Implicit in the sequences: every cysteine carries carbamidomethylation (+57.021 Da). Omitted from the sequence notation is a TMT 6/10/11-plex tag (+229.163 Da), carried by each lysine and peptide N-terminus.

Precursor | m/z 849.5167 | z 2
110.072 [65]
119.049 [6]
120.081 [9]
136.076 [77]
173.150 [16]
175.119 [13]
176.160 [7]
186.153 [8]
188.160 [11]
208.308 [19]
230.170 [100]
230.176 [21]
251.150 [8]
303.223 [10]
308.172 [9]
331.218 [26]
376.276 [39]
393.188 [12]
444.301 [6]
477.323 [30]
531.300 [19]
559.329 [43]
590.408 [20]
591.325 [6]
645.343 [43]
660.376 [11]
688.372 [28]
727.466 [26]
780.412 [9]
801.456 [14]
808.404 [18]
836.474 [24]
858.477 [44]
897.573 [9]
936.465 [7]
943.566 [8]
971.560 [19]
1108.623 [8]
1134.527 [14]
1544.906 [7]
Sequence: TLDELGIHLTK 99%
Modified residues: only the fixed ones | Species: Homo sapiens | Precursor neutral mass: 1697.019 Da
Identified fragments: 230.170 is whole tag, 110.072 is imm H, 858.477 is b6, 559.329 is b3, 376.276 is y1, 477.323 is y2, 688.372 is b4, 727.466 is y4, 331.218 is b1, 590.408 is y3, 971.560 is b7, 801.456 is b5, 660.376 is a4, 303.223 is a1, 308.172 is internal GIH, 897.573 is y6, 1108.623 is b8, 943.566 is a7, 251.150 is internal IH, 444.301 is b2

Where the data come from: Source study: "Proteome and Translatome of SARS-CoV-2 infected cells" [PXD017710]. The origin of the sample is Homo sapiens. Sample conditions: run type: fraction series; material: cells; fraction: 7. For digestion, trypsin was used. Instrument used: Q Exactive HF. Fragmentation used: HCD.